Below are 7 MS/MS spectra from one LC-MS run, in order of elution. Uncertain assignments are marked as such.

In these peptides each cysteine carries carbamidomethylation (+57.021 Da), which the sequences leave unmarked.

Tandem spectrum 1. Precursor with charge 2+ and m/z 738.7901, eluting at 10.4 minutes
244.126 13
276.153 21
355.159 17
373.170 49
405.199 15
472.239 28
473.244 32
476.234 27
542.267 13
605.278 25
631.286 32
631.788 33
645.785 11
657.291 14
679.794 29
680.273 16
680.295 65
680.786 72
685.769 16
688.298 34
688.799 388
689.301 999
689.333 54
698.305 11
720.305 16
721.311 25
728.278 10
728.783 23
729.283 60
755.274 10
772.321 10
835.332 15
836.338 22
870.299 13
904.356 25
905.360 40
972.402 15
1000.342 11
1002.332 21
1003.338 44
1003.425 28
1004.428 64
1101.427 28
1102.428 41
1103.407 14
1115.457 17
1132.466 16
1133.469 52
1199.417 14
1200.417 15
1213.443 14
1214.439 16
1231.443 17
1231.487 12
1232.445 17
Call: DKEMDVGT[Phospho]DEEK as its M+1 isotope
Assignment confidence: low, 50%
Marked peaks:
  244.126 b2+
  276.153 y2+
  355.159 b3-H2O+
  373.170 b3+
  405.199 y3+
  631.788 y11-H3PO4++
  689.301 prec-H3PO4++
  729.283 prec-H2O++
  1102.428 b10-H3PO4+
  1103.407 y9+
  1200.417 b10+
  1214.439 y10-H2O+
  1231.487 b11-H3PO4+
  1232.445 y10+

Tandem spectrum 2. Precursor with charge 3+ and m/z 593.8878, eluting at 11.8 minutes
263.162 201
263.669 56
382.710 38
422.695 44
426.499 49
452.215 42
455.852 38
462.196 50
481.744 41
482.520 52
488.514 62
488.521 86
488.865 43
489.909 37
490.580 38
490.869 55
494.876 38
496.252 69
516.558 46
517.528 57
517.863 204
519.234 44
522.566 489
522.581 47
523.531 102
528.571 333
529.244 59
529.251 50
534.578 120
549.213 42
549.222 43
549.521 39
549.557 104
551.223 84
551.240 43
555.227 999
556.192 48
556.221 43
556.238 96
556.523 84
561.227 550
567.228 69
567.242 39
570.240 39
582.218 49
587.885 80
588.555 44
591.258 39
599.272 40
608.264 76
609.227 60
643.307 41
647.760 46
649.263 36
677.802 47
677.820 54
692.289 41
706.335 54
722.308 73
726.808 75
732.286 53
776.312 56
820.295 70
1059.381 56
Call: no reliable match

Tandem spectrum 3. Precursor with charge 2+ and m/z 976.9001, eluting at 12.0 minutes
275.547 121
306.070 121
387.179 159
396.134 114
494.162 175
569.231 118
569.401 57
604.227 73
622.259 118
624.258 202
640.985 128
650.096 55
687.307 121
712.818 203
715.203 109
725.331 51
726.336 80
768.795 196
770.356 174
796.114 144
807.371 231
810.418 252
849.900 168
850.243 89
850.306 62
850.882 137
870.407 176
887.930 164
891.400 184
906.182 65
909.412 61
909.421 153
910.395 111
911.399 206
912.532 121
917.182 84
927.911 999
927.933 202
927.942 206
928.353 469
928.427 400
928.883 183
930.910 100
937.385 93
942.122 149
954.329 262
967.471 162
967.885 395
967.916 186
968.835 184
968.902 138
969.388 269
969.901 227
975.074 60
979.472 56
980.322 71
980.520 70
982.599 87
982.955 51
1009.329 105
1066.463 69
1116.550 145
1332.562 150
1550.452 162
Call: S[Phospho]SPAAKPGST[Phospho]PSRPSS[Phospho]AK
Assignment confidence: very low, 15%
Competing matches: S[Phospho]SPAAKPGST[Phospho]PSRPS[Phospho]SAK, very low, 15%; SS[Phospho]PAAKPGST[Phospho]PSRPSS[Phospho]AK, very low, 10%; SS[Phospho]PAAKPGST[Phospho]PSRPS[Phospho]SAK, very low, 5%
The fragments leave the site open.
Marked peaks, assuming the first:
  494.162 b5+
  569.231 y5+
  622.259 b6+
  725.331 y6+
  891.400 y8-H2O+
  909.421 y8+
  927.911 prec-H3PO4++
  967.885 prec-H2O++

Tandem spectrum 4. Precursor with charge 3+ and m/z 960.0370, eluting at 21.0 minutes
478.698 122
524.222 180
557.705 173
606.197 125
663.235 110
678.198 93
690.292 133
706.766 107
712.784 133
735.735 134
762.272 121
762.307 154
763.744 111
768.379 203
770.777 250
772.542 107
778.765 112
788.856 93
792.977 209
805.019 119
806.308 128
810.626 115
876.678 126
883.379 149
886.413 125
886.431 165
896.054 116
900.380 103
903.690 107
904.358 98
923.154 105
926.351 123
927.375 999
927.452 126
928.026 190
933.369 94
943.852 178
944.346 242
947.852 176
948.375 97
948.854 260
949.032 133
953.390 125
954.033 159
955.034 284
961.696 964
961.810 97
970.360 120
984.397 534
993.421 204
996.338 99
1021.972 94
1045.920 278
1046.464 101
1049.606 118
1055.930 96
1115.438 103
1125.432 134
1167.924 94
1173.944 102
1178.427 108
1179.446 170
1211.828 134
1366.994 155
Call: VTRS[Phospho]PS[Phospho]PVPQEEHS[Phospho]DPEMTEEEK
Assignment confidence: low, 50%
Competing matches: VT[Phospho]RSPS[Phospho]PVPQEEHS[Phospho]DPEMTEEEK, very low, 5%
The fragments leave the site open.
Marked peaks, assuming the first:
  524.222 b4+
  690.292 b6-H3PO4+
  762.272 y12-NH3++
  770.777 y12++
  886.413 b8-H3PO4+
  927.375 prec-H3PO4+++
  943.852 b15++
  944.346 b15++ M+1
  947.852 y15++
  954.033 prec-H2O+++
  984.397 b8+
  1045.920 y17++

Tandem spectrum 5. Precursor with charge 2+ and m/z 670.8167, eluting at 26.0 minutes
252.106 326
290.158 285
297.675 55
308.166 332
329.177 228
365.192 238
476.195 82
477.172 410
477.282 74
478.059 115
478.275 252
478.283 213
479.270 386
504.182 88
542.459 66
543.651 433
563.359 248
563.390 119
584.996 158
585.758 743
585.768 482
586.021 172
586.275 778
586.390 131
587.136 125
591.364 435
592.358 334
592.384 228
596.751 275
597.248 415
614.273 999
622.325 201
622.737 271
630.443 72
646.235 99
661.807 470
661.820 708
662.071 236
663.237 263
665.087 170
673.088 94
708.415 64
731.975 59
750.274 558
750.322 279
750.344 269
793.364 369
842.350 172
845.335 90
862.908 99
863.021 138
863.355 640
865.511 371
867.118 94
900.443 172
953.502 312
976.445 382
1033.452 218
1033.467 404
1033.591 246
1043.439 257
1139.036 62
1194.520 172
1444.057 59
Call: LGHGLLSGEY[Phospho]SK
Assignment confidence: very high, 99%
Cleavages seen: 9 of 11 | Source protein: Ubiquitin carboxyl-terminal hydrolase 5 (USP5, P45974)
Marked peaks:
  290.158 b3-H2O+
  308.166 b3+
  365.192 b4+
  477.172 y3+
  478.275 b5+
  585.758 y10++
  591.364 b6+
  614.273 y11++
  661.807 prec-H2O++
  663.237 y5+
  750.274 y6+
  845.335 y7-H2O+
  863.355 y7+
  976.445 y8+
  1033.467 y9+
  1194.520 b11+

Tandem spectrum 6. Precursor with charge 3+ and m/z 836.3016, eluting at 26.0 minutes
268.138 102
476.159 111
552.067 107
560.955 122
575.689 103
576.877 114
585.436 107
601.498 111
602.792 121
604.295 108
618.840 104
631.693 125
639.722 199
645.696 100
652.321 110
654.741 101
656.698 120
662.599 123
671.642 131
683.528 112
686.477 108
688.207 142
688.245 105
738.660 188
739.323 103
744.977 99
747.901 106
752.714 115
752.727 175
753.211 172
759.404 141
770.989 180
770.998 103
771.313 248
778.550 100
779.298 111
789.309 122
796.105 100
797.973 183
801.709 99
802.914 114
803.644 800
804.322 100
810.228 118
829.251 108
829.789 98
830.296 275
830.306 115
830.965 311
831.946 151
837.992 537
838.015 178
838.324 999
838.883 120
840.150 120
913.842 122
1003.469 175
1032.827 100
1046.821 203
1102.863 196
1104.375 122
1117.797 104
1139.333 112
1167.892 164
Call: RKTS[Phospho]S[Phospho]DDES[Phospho]EEDEDDLLQR
Assignment confidence: very low, 20%
Competing matches: RKT[Phospho]SS[Phospho]DDES[Phospho]EEDEDDLLQR, very low, 5%; RKT[Phospho]S[Phospho]SDDES[Phospho]EEDEDDLLQR, very low, 5%; RKT[Phospho]S[Phospho]S[Phospho]DDESEEDEDDLLQR, very low, 5%
The fragments leave the site open.
Marked peaks, assuming the first:
  688.207 b10++
  752.714 b11++
  753.211 b11++ M+1
  759.404 y6+
  779.298 y12++
  801.709 b12-NH3++
  803.644 prec-H3PO4+++
  810.228 b12++
  830.296 prec-H2O+++
  1003.469 y8+
  1102.863 b17++

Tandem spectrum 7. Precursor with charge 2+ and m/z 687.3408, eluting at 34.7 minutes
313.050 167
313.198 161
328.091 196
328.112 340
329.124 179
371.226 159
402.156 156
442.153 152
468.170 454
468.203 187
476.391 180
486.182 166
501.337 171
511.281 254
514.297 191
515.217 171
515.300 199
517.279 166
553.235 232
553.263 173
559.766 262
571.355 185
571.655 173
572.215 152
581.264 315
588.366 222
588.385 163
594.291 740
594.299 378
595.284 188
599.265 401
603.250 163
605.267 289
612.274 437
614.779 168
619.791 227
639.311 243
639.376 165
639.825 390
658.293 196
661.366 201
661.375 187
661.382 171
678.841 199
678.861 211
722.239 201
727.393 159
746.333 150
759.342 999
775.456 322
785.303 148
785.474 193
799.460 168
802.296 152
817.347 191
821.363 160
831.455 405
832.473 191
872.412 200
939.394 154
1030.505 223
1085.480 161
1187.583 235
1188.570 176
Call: SVLY[Phospho]NESLQLK
Assignment confidence: low, 60%
Marked peaks:
  371.226 y3-NH3+
  501.337 y4+
  571.355 y5-NH3+
  588.366 y5+
  594.291 y9++
  831.455 y7+
  1187.583 y9+

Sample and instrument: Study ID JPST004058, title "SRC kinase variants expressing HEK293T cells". The material is from Homo sapiens. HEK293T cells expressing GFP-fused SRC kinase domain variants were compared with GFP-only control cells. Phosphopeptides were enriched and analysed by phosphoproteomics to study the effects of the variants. Recorded for this sample: strain: HEK293T; material: cell lysate; extract: TiO2 phosphopeptide enrichment. The enzyme used for digestion was trypsin.